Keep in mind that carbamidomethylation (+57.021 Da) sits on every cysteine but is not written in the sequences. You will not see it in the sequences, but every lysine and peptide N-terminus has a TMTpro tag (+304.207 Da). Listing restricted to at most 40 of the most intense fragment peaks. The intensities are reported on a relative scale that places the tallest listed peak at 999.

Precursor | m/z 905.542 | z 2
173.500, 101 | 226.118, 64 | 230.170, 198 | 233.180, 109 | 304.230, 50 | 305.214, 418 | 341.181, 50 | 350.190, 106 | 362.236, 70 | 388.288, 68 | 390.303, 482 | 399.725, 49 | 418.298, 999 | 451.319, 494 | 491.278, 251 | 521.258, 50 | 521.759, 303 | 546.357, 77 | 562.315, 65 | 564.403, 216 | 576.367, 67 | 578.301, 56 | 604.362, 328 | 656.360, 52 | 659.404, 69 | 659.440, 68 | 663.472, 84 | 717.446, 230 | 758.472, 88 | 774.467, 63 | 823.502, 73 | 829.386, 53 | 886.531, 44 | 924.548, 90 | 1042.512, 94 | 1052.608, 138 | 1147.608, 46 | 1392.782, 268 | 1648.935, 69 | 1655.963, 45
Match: LPSGVGATCVLK
Posterior probability: 0.99
Next best: none
Modified residues: only the fixed ones
Chemical formula: C68[13C]14H142N16[15N]4O22S
Explained intensity: 57%
Bonds covered: 8 of 11
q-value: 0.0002
Protein match: ATP-binding cassette sub-family A member 2 (Abca2, Q9ESR9)
Residues: 1534-1545
Species: Rattus norvegicus
Measured neutral mass: 1809.069 Da
What each peak is: whole tag (305.214); int. PSGV (341.181); a1 (390.303); b1 (418.298); y1 (451.319); y2 (564.403); b4 (659.404); y3 (663.472); b5 (758.472); y4 (823.502); b7 (886.531); y5 (924.548); y7 (1052.608); b9 (1147.608); y11 (1392.782)

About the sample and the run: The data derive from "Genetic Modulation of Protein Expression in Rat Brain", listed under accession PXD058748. Sample from Rattus norvegicus. Sample conditions: material: whole brain. Proteins were cut into peptides with trypsin. Instrument = Orbitrap Fusion; fragmentation = HCD.